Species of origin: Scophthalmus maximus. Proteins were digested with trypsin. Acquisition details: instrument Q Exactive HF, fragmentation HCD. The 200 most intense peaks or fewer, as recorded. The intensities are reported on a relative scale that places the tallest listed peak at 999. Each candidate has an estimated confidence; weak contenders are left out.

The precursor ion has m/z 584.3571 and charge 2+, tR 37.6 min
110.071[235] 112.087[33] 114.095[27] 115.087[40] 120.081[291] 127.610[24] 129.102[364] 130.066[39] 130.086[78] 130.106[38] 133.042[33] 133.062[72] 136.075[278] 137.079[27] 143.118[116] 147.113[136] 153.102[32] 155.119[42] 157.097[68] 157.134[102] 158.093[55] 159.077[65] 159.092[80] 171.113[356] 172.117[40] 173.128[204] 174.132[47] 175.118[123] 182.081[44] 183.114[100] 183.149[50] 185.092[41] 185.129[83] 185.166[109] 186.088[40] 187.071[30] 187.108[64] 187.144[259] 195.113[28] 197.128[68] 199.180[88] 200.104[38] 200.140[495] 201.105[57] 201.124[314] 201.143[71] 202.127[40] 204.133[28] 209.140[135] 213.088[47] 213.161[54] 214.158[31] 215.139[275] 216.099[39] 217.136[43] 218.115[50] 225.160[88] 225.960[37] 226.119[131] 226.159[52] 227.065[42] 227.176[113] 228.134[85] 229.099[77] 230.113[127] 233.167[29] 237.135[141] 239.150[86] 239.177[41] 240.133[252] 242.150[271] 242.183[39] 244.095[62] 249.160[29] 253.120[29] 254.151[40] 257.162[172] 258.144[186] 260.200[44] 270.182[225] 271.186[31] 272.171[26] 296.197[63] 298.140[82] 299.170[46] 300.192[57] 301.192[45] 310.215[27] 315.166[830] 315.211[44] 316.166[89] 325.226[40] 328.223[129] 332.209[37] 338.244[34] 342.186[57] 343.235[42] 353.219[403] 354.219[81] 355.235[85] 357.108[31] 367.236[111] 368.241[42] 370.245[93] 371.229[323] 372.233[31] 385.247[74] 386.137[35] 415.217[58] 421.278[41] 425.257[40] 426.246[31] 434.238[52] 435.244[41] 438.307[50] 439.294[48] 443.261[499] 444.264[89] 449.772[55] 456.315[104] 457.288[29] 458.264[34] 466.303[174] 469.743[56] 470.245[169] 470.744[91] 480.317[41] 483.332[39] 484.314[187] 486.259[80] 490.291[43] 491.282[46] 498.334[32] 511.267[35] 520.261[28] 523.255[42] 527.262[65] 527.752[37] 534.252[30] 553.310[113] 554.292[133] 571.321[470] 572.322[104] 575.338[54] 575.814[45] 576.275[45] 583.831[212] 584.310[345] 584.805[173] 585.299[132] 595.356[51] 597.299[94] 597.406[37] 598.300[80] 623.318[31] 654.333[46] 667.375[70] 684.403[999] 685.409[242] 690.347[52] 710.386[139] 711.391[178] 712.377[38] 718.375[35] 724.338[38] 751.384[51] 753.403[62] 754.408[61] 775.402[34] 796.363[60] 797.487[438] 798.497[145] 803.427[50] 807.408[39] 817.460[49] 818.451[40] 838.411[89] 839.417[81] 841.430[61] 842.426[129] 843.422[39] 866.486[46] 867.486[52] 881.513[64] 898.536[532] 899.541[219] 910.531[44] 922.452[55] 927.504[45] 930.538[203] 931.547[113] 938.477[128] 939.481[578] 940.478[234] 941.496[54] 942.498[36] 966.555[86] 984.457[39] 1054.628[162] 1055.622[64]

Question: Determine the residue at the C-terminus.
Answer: Alanine, symbol A.

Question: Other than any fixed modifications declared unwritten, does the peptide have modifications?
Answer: Nope.

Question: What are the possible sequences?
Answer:
- LGVTLLQKPQA | 99%

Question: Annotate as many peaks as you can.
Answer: 684.403 = y6, 315.166 = y3, 898.536 = y8, 443.261 = y4, 571.321 = y5, 797.487 = y7, 353.219 = b4-H2O, 171.113 = b2, 371.229 = b4, 240.133 = internal GVT-H2O, 685.409 = y6 M+1, 270.182 = b3, 899.541 = y8 M+1, 484.314 = b5, 258.144 = internal GVT, 466.303 = b5-H2O, 1054.628 = y10, 798.497 = y7 M+1, 554.292 = y5-NH3, 328.223 = internal TLL, 143.118 = a2, 456.315 = a5, 572.322 = y5 M+1, 370.245 = internal LQK, 444.264 = y4 M+1, 355.235 = internal LLQ, 298.140 = y3-NH3, 354.219 = b4-H2O M+1, 667.375 = y6-NH3, 1055.622 = y10 M+1, 881.513 = y8-NH3, 449.772 = y8^2+, 218.115 = y2, 343.235 = a4, 172.117 = b2 M+1, 483.332 = internal LLQK, 200.104 = y2-H2O, 153.102 = b2-H2O, 372.233 = b4 M+1, 271.186 = b3 M+1, 310.215 = internal TLL-H2O

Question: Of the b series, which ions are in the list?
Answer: b2, b3, b4 and b5.

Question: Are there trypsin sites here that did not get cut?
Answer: No site was missed.